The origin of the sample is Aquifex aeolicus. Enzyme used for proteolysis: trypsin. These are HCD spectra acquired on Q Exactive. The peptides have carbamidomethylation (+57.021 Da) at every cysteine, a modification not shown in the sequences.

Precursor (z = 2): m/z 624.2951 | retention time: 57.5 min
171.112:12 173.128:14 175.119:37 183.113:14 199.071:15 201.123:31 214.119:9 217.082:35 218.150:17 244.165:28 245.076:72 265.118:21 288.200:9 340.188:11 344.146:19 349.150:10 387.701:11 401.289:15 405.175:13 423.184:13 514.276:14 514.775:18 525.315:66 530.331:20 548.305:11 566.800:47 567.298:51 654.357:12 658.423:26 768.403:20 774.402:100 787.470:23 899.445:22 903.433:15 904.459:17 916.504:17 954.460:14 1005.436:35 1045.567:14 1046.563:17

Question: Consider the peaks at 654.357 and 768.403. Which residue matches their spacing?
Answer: Observed difference: 114.046. Matching residue: asparagine (N). Residue mass: 114.043.

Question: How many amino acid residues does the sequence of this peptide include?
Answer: The peptide is 11 residues long.

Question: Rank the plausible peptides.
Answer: YGQMNEPPGVR (confidence 0.99)

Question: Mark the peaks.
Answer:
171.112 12 none
173.128 14 none
175.119 37 y1
183.113 14 none
199.071 15 none
201.123 31 none
214.119 9 none
217.082 35 none
218.150 17 none
244.165 28 none
245.076 72 none
265.118 21 none
288.200 9 none
340.188 11 none
344.146 19 none
349.150 10 b3
387.701 11 none
401.289 15 none
405.175 13 none
423.184 13 none
514.276 14 none
514.775 18 none
525.315 66 y5
530.331 20 none
548.305 11 none
566.800 47 none
567.298 51 none
654.357 12 y6
658.423 26 none
768.403 20 y7
774.402 100 none
787.470 23 none
899.445 22 y8
903.433 15 none
904.459 17 none
916.504 17 none
954.460 14 none
1005.436 35 none
1045.567 14 none
1046.563 17 none

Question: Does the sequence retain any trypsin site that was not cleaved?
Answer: No site was missed.

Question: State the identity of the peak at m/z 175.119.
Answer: m/z 175.119 is identified as y1, representing the last residue (R), charge 1+.

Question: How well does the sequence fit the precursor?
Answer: By calculation the m/z is 624.2955, which means an error of -0.6 ppm.

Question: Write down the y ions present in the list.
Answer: y1, y5, y6, y7 and y8.